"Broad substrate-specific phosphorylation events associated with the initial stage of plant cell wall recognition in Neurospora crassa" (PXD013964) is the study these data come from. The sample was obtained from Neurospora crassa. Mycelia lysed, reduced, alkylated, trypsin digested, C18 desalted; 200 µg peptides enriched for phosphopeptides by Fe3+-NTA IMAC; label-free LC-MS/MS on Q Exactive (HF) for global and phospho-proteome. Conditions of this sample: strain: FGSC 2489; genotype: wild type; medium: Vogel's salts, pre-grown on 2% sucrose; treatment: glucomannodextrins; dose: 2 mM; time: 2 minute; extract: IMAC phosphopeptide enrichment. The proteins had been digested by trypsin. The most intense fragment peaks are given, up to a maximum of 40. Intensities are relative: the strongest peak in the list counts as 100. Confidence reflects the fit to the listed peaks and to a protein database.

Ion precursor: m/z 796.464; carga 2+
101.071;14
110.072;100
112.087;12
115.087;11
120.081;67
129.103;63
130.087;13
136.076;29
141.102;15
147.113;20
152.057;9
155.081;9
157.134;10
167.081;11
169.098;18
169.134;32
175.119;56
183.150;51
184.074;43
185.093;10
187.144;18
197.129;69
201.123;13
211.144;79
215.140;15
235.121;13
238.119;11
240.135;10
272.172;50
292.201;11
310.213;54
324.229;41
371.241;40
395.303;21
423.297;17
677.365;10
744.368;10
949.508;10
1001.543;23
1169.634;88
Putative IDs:
- VPLLPAPSFAIDVPR (99%)
Modifications: none
Chemical formula: C76H122N18O19
Intensity explained: 64%
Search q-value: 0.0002
From protein: histidinol-phosphate transaminase (NCU06360, Q7S9U6)
Residues: 150-164
Residues whose order the peaks leave open: V1-P2, P5-A6, P7-D12
Peak labels: {"112.087": "R-NH3 immonium", "120.081": "F immonium", "141.102": "int. PA-CO", "167.081": "int. PS-H2O", "169.098": "int. PA", "169.134": "a2", "175.119": "y1", "183.150": "int. PL-CO", "185.093": "int. PS", "197.129": "b2", "211.144": "int. PL", "272.172": "y2", "292.201": "b3-H2O", "310.213": "b3", "324.229": "int. PLL", "371.241": "y3", "395.303": "a4", "423.297": "b4", "1001.543": "y9", "1169.634": "y11"}